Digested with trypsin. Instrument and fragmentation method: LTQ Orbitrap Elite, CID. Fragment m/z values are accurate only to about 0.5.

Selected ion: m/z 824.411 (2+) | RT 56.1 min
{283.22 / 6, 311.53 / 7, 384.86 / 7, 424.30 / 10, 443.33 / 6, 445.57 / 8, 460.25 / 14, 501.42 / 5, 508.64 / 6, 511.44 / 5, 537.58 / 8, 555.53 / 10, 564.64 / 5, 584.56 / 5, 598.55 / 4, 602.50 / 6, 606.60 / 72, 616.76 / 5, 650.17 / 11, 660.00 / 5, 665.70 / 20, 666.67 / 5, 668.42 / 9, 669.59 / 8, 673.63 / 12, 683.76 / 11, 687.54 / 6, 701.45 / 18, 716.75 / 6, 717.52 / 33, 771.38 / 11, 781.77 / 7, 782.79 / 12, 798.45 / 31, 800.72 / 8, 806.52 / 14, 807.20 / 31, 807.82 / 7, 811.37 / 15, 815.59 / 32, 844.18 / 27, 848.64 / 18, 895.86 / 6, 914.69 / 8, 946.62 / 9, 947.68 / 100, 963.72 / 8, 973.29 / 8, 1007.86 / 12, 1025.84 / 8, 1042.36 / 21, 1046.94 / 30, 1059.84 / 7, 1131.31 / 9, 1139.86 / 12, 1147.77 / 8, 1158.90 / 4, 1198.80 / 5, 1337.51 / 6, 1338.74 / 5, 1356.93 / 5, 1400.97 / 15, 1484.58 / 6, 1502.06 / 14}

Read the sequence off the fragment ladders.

The precursor m/z of 824.411 at charge 2+ translates to a neutral mass of 1646.807 Da.

y series (read from the C-terminus; start 19.018, water plus a proton):
y(n) 606.60: +587.58 = residues not identified by this step
y(n) 848.64: +242.04 = a gap (could be E + L/I, or K/Q + N, in either order)
y(n) 947.68: +99.04 = V
y(n) 1046.94: +99.26 = V
y(n) 1147.77: +100.83 = T
Delta mass, final y ion to intact peptide (MH+): 500.04 = residues not identified by this step

b series read N-terminus first; origin at a proton (1.007):
b2 311.53: +310.52 = a gap (could be F + Y, or M(+15.99) + Y, in either order)
b(n) 501.42: +189.89 = residues not identified by this step
b(n) 602.50: +101.08 = T
b(n) 701.45: +98.95 = V
b(n) 800.72: +99.27 = V
b(n) 914.69: +113.97 = N
b(n) 1139.86: +225.17 = a gap (could be K/Q + P, in either order)
b(n) 1400.97: +261.11 = a gap (could be C(+57.02) + T, or F + N, or M(+15.99) + N, in either order)
b(n) 1502.06: +101.09 = T
Going from the last b ion to the whole peptide (MH+ minus water): 127.74 = K/Q

From b 914.69, y 606.60 and the neutral mass: 127.53 = K/Q
From b 1139.86, y 606.60 and the neutral mass: 97.64 = P

These singly charged ions give only part of the sequence: <gap 310.52><gap 189.89>TVVN(K/Q)P<gap 261.11>T(K/Q).

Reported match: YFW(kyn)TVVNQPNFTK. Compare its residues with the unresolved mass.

310.52: YF, 310.132 by calculation
189.89: W(kyn), 190.074 by calculation
261.11: NF, 261.111 by calculation
Its calculated mass is 1646.809 Da, and the precursor gives 1646.807.

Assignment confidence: 0.90
Identified fragments:
mz,ion
283.22,a2+
311.53,b2+
501.42,b3+
584.56,b4-H2O+
602.50,b4+
606.60,y5+
673.63,a5+
701.45,b5+
716.75,y6-H2O+
717.52,y6-NH3+
782.79,b6-H2O+
800.72,b6+
815.59,precursor-H2O++
848.64,y7+
914.69,b7+
947.68,y8+
1025.84,b8-NH3+
1046.94,y9+
1139.86,b9+
1147.77,y10+
1400.97,b11+
1502.06,b12+